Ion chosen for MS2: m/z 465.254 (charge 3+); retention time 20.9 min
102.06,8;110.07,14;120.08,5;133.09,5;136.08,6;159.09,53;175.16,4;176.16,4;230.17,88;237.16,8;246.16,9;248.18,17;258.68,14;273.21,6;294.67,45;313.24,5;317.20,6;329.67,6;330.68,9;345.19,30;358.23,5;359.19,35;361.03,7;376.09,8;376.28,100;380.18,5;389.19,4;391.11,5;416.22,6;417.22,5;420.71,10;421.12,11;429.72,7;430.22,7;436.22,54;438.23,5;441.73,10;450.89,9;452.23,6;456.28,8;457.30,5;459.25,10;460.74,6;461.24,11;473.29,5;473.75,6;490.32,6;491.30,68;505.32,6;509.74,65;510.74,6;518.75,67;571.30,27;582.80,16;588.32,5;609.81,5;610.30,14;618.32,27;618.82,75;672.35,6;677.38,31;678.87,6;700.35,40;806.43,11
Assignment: [TMT6plex]-SRDEWDK[TMT6plex] (firm)
Molecular formula: C55[13C]8H98N14[15N]2O19
Cleavages seen: 6 of 6
Protein: AMP deaminase 2 (Ampd2, Q9DBT5)
Residues: 493-499
Organism: Mus musculus
Identified fragments: E immonium (102.06), W immonium (159.09), cleaved tag (230.17), b2 2+ (237.16), b3 2+ (294.67), b1 (317.20), y3-NH3 2+ (330.68), b4 2+ (359.19), y1 (376.28), b5 2+ (452.23), b2-NH3 (456.28), p-H2O 3+ (459.25), y2-H2O (473.29), y2 (491.30), b6 2+ (509.74), b3-NH3 (571.30), y3 (677.38), b4-NH3 (700.35), y4 (806.43)

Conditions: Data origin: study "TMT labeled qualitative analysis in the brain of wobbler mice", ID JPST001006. The sample was obtained from Mus musculus. The digesting enzyme was trypsin. Data acquired on Q Exactive.